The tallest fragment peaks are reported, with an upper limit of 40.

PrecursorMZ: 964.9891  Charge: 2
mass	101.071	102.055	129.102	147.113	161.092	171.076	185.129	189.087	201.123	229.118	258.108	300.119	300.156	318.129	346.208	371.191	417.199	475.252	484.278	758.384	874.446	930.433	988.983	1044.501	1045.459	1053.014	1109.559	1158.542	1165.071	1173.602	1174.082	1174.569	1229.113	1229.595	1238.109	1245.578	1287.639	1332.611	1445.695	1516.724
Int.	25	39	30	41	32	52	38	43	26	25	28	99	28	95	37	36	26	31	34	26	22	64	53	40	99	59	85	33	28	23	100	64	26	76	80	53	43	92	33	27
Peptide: LAVEALSSLDGDLSGRYY - 99%
Chemical formula: C85H133N21O30 | Error: +5.7 ppm | Share of listed intensity explained: 33% | Source protein: Creatine kinase B-type (Ckb, Q04447) | Termini: one end was not made by the enzyme
Interpreted peaks:
* 102.055 = imm E
* 185.129 = b2
* 300.156 = internal AVE
* 371.191 = internal AVEA
* 484.278 = b5
* 758.384 = y6
* 874.446 = b17++
* 930.433 = y8
* 1045.459 = y9
* 1158.542 = y10
* 1245.578 = y11
* 1332.611 = y12
* 1445.695 = y13
* 1516.724 = y14

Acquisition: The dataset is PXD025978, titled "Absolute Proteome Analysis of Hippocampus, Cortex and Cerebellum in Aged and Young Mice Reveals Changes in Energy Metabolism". Sample origin: Mus musculus. Sample details: strain: C57BL/10J; extract: SDS lysate, MED FASP LysC and trypsin digest. The digesting enzyme was trypsin. Peptides were fragmented with HCD and the spectra were recorded on Q Exactive HF.